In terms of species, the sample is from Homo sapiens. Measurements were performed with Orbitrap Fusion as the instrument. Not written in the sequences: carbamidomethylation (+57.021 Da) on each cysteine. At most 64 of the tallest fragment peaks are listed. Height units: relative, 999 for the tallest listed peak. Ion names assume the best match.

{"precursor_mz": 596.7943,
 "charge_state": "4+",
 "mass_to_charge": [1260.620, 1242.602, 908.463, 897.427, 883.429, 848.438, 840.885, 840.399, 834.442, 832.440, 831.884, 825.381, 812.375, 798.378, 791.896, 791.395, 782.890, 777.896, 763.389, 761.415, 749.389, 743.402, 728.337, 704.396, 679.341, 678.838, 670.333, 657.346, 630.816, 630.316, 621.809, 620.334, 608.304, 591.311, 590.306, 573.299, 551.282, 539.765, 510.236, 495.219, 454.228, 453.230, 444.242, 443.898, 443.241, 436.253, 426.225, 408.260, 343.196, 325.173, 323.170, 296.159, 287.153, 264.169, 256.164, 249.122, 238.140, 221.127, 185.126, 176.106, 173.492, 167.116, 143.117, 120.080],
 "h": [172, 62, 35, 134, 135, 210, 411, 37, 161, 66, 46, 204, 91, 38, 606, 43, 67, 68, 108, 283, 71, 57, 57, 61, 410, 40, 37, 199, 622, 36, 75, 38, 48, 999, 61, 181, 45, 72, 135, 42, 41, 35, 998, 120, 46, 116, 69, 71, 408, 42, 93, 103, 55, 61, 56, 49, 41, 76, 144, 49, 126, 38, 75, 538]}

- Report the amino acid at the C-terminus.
  R, that is, arginine.

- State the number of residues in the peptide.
  It contains 21 residues.

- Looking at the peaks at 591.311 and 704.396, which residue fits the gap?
  Here the gap is 113.085, a match for leucine or isoleucine (L/I) with its residue mass of 113.084.

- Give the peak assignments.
  120.080 [imm(F)], 167.116 [y1-H2O], 185.126 [y1], 221.127 [internal FT-CO], 249.122 [internal FT], 256.164 [y2], 264.169 [b2], 287.153 [y5-H2O(2+)], 296.159 [y5(2+)], 323.170 [internal PPAG], 343.196 [y3], 436.253 [internal PPAGL], 444.242 [y4], 510.236 [b4], 539.765 [b9(2+)], 573.299 [y5-H2O], 591.311 [y5], 630.816 [b11-H3PO4(2+)], 679.341 [b12-H3PO4(2+)], 704.396 [y6], 728.337 [b12(2+)], 743.402 [y7-H2O], 761.415 [y7], 763.389 [b14-H3PO4(2+)], 791.896 [b15-H3PO4(2+)], 812.375 [b14(2+)], 825.381 [b7], 831.884 [b15-H2O(2+)], 840.885 [b15(2+)], 848.438 [b16-H3PO4(2+)], 897.427 [b16(2+)], 1260.620 [b11-H3PO4]

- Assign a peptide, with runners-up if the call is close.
  R(+10)PMDSLDSR(+10)LS(ph)PPAGLFTSAR(+10) (prob. 0.85) / R(+10)PMDSLDS(ph)R(+10)LSPPAGLFTSAR(+10) (prob. 0.15)
The site of the modification is ambiguous.

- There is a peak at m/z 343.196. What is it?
  At m/z 343.196: y3, corresponding to the last 3 residues (SAR), charge 1+.

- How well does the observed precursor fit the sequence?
  Since the calculated m/z is 596.7947, the error works out to -0.7 ppm.

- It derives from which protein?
  Signal transducer and activator of transcription 5A (STAT5A, P42229), residues 770 to 790.